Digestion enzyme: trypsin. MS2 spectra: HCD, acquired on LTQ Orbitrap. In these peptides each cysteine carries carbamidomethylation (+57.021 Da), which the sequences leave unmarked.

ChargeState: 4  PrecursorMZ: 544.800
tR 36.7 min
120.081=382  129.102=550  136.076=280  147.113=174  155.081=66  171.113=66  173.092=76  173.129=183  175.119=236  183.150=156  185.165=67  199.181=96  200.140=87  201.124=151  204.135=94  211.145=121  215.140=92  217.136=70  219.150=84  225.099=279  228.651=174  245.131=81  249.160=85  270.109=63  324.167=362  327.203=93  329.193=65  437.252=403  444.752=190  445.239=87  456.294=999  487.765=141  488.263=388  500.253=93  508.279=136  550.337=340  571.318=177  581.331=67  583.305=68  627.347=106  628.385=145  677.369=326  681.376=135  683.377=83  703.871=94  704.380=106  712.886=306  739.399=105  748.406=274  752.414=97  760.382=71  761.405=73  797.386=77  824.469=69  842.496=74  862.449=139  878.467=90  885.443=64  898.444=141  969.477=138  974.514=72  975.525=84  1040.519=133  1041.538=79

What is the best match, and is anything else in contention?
{"SHVIIMAATNRPNSIDPALR": 0.99}

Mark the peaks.
155.081 [internal AT-H2O], 173.092 [internal AT], 173.129 [internal SI-CO], 175.119 [y1], 201.124 [internal SI], 217.136 [internal IM-CO], 225.099 [b2], 228.651 [y4^2], 245.131 [internal IM], 324.167 [b3], 437.252 [b4], 456.294 [y4], 550.337 [b5], 571.318 [y5], 677.369 [y12^2], 681.376 [b6], 712.886 [y13^2], 739.399 [y14-H2O^2], 748.406 [y14^2], 752.414 [b7]

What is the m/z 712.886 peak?
Peak m/z 712.886 -> y13^2: the last 13 residues (ATNRPNSIDPALR), charge 2+.